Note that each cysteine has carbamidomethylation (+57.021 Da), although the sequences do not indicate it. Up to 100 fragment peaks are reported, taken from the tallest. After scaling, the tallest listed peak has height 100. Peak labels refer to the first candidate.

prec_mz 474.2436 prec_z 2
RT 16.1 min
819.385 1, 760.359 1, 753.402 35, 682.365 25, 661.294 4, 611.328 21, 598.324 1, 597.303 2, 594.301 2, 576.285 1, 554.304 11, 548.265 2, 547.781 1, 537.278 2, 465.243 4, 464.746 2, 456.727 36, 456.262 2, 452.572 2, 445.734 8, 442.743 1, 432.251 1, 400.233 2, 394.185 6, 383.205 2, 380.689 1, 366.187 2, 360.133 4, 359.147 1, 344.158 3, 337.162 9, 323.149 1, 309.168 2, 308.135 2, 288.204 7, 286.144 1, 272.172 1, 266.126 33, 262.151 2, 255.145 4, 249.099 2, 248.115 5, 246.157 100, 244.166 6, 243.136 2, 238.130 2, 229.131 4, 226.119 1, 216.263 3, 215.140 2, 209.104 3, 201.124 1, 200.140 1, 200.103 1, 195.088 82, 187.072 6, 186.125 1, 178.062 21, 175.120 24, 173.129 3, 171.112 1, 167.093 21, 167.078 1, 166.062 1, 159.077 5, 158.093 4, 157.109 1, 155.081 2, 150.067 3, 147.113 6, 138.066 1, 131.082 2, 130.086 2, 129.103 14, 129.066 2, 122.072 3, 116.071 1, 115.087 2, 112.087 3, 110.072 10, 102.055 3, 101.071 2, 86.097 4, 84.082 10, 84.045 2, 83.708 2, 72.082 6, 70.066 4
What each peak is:
imm(P): 70.066
imm(Q-NH3): 84.045
imm(Q): 101.071
imm(H): 110.072
imm(R-NH3): 112.087
internal AG: 129.066
internal GP: 155.081
y1-H2O: 157.109
y1-NH3: 158.093
a2: 167.093
y1: 175.120
b2: 195.088
internal AAG: 200.103
internal HA: 209.104
internal PQ: 226.119
a3: 238.130
b3-H2O: 248.115
b3: 266.126
a4: 309.168
b4: 337.162
a5: 366.187
y3-NH3: 383.205
b5: 394.185
y3: 400.233
y9(2+): 445.734
p-H2O(2+): 465.243
y5-NH3: 537.278
b7: 548.265
y5: 554.304
y6-NH3: 594.301
y6: 611.328
y7: 682.365
y8: 753.402
Putative peptide: GHAAGPGPQR [0.99]
Calculated mass: 946.4733 Da | Precursor mass error: -0.7 ppm | Backbone bonds with an ion: 7 of 9 | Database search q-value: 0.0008 | Source protein: Uncharacterized protein (Esi_0039_0042, D7FZW7) | Protein positions: 28-37 | Protein's organism: Ectocarpus siliculosus | Measured neutral mass: 946.473 Da | Peptide ends: one end was not made by the enzyme

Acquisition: Taxonomy: Ectocarpus siliculosus. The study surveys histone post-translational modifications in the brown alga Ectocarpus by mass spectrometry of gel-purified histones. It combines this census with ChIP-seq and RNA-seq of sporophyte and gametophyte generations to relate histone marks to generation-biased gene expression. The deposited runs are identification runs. Recorded for this sample: strain: Ec32; material: histones from isolated nuclei; extract: acid-extracted histones, SDS-PAGE gel band, protease digest. The digest was prepared with trypsin. Instrument: Q Exactive HF-X; fragmentation: HCD.